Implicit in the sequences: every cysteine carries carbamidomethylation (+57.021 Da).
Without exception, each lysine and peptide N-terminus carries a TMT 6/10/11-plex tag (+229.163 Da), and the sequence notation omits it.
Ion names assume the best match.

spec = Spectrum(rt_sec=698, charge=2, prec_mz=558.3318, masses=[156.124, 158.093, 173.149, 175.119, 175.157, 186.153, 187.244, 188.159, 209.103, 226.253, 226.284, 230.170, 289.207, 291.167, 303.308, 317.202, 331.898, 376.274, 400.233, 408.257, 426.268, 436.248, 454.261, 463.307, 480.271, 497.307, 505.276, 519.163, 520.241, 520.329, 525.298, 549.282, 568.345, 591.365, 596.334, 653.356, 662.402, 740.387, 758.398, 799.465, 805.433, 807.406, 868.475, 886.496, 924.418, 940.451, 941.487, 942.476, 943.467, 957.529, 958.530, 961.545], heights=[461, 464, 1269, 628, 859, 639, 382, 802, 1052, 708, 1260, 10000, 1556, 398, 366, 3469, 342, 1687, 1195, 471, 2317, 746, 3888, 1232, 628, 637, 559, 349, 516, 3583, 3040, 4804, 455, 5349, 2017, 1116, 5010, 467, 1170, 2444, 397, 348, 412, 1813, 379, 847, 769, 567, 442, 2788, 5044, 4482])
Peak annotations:
y1 +K	376.274
y2 +S	463.307
y3 +G	520.329
y4 +A	591.365
y5 +A	662.402
y6 +H	799.465
y6(2+)	400.233
b1 +S	317.202
b2 +H	454.261
b3 +A	525.298
b4 +A	596.334
b5 +G	653.356
b6 +S	740.387
b2-18	436.248
a1	289.207
a2	426.268
a3	497.307
int HA	209.103
cleaved tag	230.170
Ranked matches:
  SHAAGSK - near certain
PTMs: only the fixed ones
Molecular formula: C42[13C]8H84N12[15N]2O14
Monoisotopic mass: 1114.6501 Da
Cleavages seen: 6 of 6
Protein match: Immortalization up-regulated protein (IMUP, Q9GZP8)
Location: 68-74
Protein's organism: Homo sapiens
Measured neutral mass: 1114.649 Da

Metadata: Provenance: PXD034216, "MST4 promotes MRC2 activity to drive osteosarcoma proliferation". The biological material was derived from Homo sapiens. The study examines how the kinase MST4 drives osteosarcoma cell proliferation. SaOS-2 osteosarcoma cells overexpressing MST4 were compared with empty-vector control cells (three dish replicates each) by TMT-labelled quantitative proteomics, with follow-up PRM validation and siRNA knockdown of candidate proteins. Recorded for this sample: strain: SaOS-2; material: osteosarcoma cells; tmt mix: MST4 overexpression and empty vector control, three replicates each. Peptides were generated by digestion with trypsin. Mass spectrometer Orbitrap Fusion, fragmentation HCD.